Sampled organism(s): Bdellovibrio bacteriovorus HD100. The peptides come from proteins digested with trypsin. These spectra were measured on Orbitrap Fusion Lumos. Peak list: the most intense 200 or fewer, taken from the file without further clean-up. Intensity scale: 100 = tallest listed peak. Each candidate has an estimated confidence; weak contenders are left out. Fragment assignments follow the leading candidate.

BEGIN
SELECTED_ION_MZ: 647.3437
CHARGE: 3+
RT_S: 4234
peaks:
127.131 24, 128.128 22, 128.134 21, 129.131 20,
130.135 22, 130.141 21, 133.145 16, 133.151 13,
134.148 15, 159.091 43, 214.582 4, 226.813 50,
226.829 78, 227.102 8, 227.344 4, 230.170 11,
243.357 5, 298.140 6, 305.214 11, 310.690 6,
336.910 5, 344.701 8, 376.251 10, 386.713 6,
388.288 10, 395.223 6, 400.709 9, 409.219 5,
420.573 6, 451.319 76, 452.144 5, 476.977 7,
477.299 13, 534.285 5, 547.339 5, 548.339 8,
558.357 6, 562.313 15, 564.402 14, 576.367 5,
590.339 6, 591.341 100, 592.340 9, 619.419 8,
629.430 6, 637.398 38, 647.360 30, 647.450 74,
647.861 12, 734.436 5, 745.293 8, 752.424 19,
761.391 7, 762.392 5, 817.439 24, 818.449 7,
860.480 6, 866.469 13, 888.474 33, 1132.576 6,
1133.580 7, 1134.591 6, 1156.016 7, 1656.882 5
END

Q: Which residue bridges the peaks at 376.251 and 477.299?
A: It works out to 101.048, which fits threonine (T) (residue mass 101.048).

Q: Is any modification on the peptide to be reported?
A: Yes. To report: a TMTpro tag on the N-terminus and a TMTpro tag on K11.

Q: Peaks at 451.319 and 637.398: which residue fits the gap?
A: Spacing 186.079 -> tryptophan (W), residue mass 186.079.

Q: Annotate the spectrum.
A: 451.319 y1 +K(tmtpro), 637.398 y2 +W, 752.424 y3 +D, 866.469 y4 +N, 376.251 b1 +(tmtpro)-A, 477.299 b2 +T, 591.341 b3 +N, 817.439 b5 +PE, 888.474 b6 +A, 310.690 y2-17^2+, 860.480 a6, 227.102 PE internal, 298.140 PEA internal, 159.091 immonium W, 305.214 intact tag, 127.131 reporter ion, 128.128 reporter ion, 128.134 reporter ion, 129.131 reporter ion, 130.135 reporter ion, 130.141 reporter ion, 133.145 reporter ion, 133.151 reporter ion, 134.148 reporter ion, 592.340 b3 isotope, 818.449 b5 isotope

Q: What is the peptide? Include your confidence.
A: (tmtpro)-ATNPEAWNDWK(tmtpro)
Match confidence: very strong, 99%

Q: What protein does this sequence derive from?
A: Protein-P-II uridylyltransferase (glnD, Q6MLQ2), residues 527 to 537.

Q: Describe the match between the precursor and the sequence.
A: theoretical_mz=647.3434; error=+0.4 ppm.

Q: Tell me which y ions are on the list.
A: y1, y2, y3 and y4.